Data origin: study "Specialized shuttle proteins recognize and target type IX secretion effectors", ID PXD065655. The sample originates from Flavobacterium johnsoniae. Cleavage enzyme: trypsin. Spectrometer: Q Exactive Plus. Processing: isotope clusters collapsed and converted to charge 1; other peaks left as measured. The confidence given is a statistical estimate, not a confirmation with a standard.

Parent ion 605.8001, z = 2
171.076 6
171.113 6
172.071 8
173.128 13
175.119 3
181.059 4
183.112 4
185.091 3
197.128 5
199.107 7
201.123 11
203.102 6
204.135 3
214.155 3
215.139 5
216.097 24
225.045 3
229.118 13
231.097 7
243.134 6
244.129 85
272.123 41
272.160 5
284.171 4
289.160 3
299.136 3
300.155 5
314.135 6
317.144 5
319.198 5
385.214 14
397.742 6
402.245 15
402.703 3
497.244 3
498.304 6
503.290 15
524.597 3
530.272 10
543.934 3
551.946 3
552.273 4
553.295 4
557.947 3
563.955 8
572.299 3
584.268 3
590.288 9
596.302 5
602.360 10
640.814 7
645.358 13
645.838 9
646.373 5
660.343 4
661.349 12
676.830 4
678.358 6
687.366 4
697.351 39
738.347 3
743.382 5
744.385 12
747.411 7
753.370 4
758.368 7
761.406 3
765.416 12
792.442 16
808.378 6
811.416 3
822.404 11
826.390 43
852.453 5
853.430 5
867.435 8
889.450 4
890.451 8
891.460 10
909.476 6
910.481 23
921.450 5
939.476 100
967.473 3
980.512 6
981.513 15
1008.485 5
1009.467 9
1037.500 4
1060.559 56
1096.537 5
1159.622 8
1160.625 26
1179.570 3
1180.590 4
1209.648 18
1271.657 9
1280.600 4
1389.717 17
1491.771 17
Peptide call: D(cam)VLEGSSFATK
Estimated confidence: 45%
Runners-up: (cam)-DVLEGSSFATK (confidence 20%)
Observed mass: 1209.586 Da
What each peak is for the leading candidate:
244.129	a2
272.123	b2
300.155	int LEG
319.198	y3
553.295	y5
697.351	y7
808.378	y8-18
826.390	y8
939.476	y9